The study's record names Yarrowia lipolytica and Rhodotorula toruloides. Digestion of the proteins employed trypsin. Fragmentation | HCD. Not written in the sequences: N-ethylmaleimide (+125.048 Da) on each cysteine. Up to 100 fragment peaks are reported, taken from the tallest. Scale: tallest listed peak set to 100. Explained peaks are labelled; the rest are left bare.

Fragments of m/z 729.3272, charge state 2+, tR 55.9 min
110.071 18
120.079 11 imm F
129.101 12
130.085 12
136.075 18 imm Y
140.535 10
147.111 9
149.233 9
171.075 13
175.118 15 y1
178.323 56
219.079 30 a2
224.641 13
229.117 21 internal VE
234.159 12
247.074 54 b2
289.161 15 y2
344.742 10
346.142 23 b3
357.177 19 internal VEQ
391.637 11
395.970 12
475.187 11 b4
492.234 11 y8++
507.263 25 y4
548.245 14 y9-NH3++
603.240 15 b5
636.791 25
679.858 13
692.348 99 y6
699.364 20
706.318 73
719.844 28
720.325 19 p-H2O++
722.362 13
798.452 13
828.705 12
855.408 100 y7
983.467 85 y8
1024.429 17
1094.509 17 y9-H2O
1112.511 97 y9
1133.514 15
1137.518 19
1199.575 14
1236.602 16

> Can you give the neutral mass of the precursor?
The value is 1456.640 Da, the product of (m/z − 1.00728) and 2.

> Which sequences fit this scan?
N[Deamidated]MVEQYGQFANR, 99%

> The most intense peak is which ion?
The signal at m/z 855.408 is annotated y7: the last 7 residues (YGQFANR), charge 1+.

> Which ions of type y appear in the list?
y1, y2, y4, y6, y7, y8 and y9.